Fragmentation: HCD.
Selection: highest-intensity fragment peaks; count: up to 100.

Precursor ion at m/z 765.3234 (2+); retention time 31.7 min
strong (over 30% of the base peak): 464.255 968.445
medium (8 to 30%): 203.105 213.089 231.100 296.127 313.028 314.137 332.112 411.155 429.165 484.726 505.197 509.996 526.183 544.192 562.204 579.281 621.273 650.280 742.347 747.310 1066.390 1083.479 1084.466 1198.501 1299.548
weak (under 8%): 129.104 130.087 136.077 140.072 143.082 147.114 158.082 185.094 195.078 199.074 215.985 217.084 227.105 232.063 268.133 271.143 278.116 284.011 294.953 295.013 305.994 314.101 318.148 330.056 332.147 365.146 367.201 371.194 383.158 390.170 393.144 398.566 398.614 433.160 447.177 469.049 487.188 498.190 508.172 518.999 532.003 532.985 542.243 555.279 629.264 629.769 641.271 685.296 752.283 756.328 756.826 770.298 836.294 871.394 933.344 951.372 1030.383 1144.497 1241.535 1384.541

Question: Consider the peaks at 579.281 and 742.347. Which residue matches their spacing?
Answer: Delta = 163.066; match: tyrosine (Y) (residue mass 163.063).

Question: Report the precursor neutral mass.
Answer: 1528.632 Da, obtained as 2 × (m/z − 1.00728).

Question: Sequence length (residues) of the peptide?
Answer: Residue count: 13.

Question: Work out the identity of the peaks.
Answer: y1+ (147.114) | y3+ (367.201) | y4+ (464.255) | y5+ (579.281) | y6+ (742.347) | y7+ (871.394) | y8+ (968.445) | y8++ (484.726) | y9+ (1083.479) | y9++ (542.243) | y10+ (1198.501) | y11+ (1299.548) | y11++ (650.280) | b2+ (231.100) | b3+ (332.147) | b4+ (447.177) | b5+ (562.204) | b8+ (951.372) | b9+ (1066.390) | y1-H2O+ (129.104) | y1-NH3+ (130.087) | y11-H2O++ (641.271) | b2-H2O+ (213.089) | b3-H2O+ (314.137) | b4-H2O+ (429.165) | b5-H2O+ (544.192) | b7-H2O+ (770.298) | a2+ (203.105) | internal TD-H2O (199.074) | internal TD (217.084) | internal PE (227.105) | internal TDD-H2O (314.101) | internal PGY (318.148) | internal TDD (332.112) | internal PEY (390.170) | internal TTDD (433.160) | internal DPEY (505.197) | imm. Y (136.077)

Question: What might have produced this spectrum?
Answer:
* ETTDDPEYDPGYK: secure